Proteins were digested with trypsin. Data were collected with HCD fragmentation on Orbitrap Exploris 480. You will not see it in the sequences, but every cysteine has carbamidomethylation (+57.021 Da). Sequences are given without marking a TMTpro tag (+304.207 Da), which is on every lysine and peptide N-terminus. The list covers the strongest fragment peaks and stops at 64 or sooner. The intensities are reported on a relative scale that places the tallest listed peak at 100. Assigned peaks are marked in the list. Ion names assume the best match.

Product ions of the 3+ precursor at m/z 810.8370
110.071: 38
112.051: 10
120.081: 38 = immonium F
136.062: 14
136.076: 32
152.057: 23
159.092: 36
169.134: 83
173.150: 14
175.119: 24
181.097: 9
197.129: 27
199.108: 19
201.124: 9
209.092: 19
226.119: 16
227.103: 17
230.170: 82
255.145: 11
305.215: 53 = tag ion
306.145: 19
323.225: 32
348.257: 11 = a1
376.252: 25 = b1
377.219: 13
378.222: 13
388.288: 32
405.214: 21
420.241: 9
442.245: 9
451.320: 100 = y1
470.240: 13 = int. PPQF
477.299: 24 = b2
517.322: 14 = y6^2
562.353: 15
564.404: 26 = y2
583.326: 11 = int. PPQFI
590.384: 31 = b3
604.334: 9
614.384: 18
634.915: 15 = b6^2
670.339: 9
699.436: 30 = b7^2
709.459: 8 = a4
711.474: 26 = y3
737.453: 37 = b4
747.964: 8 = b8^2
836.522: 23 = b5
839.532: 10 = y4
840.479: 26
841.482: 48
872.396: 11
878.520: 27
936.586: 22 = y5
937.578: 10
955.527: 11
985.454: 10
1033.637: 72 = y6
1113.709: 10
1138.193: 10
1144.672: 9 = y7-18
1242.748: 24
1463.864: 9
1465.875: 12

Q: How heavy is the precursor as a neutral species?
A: Subtract 1.00728 from the m/z and multiply the result by 3: 2429.489 Da.

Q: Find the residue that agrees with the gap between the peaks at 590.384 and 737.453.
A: A difference of 147.069 is observed; it matches phenylalanine (F), residue mass 147.068.

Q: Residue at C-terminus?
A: It is lysine (K).

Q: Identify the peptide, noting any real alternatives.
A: ATLFVKEPPQFIK
Confidence: almost certain, 99%
Also possible: -

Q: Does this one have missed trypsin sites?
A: 1, namely after K6.

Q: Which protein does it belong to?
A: Titin (TTN, Q8WZ42), residues 5780 to 5792.

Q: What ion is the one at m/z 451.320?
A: The peak at m/z 451.320 belongs to y1, i.e. the last residue (K), charge 1+.